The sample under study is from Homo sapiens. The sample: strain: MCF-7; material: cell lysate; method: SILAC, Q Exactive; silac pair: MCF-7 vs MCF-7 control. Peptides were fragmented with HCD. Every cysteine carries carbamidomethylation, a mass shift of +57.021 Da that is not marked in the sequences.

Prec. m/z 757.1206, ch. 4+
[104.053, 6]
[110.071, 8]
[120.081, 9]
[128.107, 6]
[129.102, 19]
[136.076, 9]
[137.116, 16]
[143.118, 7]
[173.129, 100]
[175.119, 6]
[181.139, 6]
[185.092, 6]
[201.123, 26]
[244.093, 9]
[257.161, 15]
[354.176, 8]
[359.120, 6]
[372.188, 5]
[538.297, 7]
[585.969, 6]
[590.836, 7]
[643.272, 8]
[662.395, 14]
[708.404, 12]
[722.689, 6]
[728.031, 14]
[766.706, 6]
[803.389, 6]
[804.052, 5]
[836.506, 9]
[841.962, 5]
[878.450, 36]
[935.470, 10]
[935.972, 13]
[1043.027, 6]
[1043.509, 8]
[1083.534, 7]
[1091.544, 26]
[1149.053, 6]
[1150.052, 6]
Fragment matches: y1 = 175.119 | y4 = 538.297 | y6 = 708.404 | y7 = 836.506 | y10++ = 590.836 | y15++ = 878.450 | y15+++ = 585.969 | y16++ = 935.470 | y19++ = 1091.544 | y19+++ = 728.031 | y20++ = 1149.053 | b2 = 201.123 | b5 = 372.188 | b5-H2O = 354.176 | a2 = 173.129 | internal-PS = 185.092 | internal-DQ = 244.093 | internal-DQD = 359.120 | immonium F = 120.081 | immonium Y = 136.076 | y16++ isotope = 935.972
Possible identities:
- SIGGGIDQDPSQNPFSEDKTDKGIYVTR selected as M+1 (good)
PTMs: none
Chemical formula: C129H202N36O48
Calculated mass: 3023.4472 Da
Cleavages seen: 11 of 27
Protein's organism: Homo sapiens
Neutral mass: 3024.453 Da (M+1 peak)
Residues the ladder does not order: S1-I2, I6-Q8, P10-Q12, P14-D18, K19-D21, G23-I24, Y25-T27